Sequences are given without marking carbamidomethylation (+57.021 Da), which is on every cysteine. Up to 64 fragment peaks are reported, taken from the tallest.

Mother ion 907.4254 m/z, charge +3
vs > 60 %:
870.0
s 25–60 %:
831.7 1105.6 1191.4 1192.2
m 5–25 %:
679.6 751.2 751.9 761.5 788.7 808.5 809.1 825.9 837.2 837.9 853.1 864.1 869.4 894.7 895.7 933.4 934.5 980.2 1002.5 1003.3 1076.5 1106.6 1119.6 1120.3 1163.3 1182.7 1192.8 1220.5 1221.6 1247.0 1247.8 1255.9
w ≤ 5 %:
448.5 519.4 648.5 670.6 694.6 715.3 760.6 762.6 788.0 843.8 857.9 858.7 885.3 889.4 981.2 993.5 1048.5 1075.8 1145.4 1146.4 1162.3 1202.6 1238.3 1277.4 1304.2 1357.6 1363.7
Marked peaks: y(5) at 519.4; y(6) at 648.5; y(7) at 761.5; y(9) at 933.4; y(10) at 1048.5; y(11) at 1105.6; y(12) at 1220.5; y(13) at 1357.6; y(13)(2+) at 679.6; y(15)(2+) at 788.7; y(16)(2+) at 853.1; y(18)(2+) at 1002.5; y(20)(2+) at 1119.6; y(21)(2+) at 1163.3; y(22)(2+) at 1191.4; y(23)(2+) at 1255.9; y(24)(2+) at 1304.2; y(24)(3+) at 870.0; b(12) at 1363.7; b(13)(2+) at 751.2; b(14)(2+) at 808.5; b(16)(2+) at 894.7; y(23)-H2O(3+) or y(23)-NH3(3+) at 831.7; y(23)-NH3(2+) or y(23)-H2O(2+) at 1247.0; y(7) M+1 at 762.6; y(9) M+1 at 934.5; y(11) M+1 at 1106.6; y(12) M+1 at 1221.6
Possible sequences:
1. LPQGSSFWLEFAHN[Deamidated]GN[Deamidated]GDIEAATTR, probability 98%
Elemental formula: C120H174N32O41 | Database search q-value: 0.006

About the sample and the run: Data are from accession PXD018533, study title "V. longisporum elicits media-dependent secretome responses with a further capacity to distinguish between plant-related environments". The sample under study is from Verticillium longisporum. Conditions of this sample: strain: Vl43; material: culture supernatant (exoproteome); medium: simulated xylem medium; time: 4 days in test medium after 4 days pre-culture. Proteins were cut into peptides with trypsin. Which instrument and fragmentation? LTQ Orbitrap Velos and CID. Low-resolution MS/MS; allow 0.5 m/z on fragment masses.